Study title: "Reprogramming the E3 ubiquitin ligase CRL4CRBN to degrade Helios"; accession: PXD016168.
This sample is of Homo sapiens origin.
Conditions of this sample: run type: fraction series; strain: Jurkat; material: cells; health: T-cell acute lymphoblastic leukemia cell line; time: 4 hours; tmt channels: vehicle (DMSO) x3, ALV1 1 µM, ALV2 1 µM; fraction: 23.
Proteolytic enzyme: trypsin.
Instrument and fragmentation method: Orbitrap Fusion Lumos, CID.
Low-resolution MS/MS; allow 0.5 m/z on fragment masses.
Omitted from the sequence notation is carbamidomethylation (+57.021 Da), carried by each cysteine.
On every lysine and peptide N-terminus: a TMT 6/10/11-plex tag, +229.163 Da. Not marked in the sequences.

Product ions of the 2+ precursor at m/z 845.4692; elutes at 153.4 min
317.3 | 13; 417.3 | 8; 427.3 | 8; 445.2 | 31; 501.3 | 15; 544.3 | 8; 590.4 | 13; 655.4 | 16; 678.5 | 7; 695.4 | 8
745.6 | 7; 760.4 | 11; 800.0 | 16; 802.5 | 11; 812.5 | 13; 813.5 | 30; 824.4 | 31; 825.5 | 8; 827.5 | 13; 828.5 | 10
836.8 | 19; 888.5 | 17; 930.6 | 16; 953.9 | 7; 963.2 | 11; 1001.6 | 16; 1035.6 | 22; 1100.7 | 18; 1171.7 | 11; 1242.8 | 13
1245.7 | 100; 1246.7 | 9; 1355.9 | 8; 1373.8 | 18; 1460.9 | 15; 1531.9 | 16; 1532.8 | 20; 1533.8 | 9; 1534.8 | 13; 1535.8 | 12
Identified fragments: 590.4 = y5 | 760.4 = y7 +AV | 888.5 = y8 +Q | 1035.6 = y9 +F | 1245.7 = y11 +PL | 1373.8 = y12 +Q | 317.3 = b1 +S | 445.2 = b2 +Q | 655.4 = b4 +PL | 802.5 = b5 +F | 930.6 = b6 +Q | 1001.6 = b7 +A | 1100.7 = b8 +V | 1171.7 = b9 +A | 1242.8 = b10 +A | 1355.9 = b11 +I | 501.3 = y4-H2O | 427.3 = b2-H2O | 417.3 = a2 | 836.8 = p-H2O 2+ | 1246.7 = y11 13C
Leading candidate: SQPLFQAVAAICR 0.99
Formula: C72[13C]4H125N20[15N]O20S | Monoisotopic mass: 1688.9235 Da | Explained intensity: 61% | Backbone bonds with an ion: 10 of 12 | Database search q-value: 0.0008 | Species: Homo sapiens | Specificity: one end was not made by the enzyme | Order not shown by the fragments: P3-L4, C12-R13